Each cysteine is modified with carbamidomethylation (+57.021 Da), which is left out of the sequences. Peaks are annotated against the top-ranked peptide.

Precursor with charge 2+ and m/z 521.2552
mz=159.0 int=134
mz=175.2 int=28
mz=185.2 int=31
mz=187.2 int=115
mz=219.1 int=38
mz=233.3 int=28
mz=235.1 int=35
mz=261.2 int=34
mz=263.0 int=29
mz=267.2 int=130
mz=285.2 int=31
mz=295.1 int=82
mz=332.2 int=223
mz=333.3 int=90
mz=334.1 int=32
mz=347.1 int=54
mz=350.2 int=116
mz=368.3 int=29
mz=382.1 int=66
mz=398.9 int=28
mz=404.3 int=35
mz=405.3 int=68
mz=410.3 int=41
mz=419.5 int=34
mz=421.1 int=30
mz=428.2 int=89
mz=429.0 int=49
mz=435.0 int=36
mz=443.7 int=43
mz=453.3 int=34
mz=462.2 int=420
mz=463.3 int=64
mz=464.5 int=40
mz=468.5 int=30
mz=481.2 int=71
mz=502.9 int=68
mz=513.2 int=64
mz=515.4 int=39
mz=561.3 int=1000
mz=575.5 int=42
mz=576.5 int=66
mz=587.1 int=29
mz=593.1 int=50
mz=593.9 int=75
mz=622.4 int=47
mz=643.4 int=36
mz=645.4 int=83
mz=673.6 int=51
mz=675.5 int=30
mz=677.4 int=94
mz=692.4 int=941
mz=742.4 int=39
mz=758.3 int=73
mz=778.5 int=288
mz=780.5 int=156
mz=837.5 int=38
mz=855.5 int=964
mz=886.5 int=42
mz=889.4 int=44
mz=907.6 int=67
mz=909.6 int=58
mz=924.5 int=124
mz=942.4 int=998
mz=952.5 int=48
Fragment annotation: y5 561.3; y8 942.4; y7 855.5; y6 692.4; y4 462.2; b3-H2O 332.2; y8-H2O 924.5; b3 350.2; b2 187.2; y7++ 428.2; b4 481.2; y7-H2O 837.5; y1 175.2
Candidate: VSYMVESAR (0.99)
Elemental formula: C44H72N12O15S; Calculated monoisotopic mass: 1040.4961 Da; Share of listed intensity explained: 63%; Cleavages seen: 6 of 8; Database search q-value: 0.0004; Measured neutral mass: 1040.496 Da; Order taken from the database: E6-A8

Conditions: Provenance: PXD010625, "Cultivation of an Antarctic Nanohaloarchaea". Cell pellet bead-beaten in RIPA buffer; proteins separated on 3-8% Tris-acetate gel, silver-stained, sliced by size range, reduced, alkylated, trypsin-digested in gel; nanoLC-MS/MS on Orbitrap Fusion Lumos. The sample was digested using trypsin. The instrument was Orbitrap Fusion Lumos. Fragment tolerance: 0.5 m/z.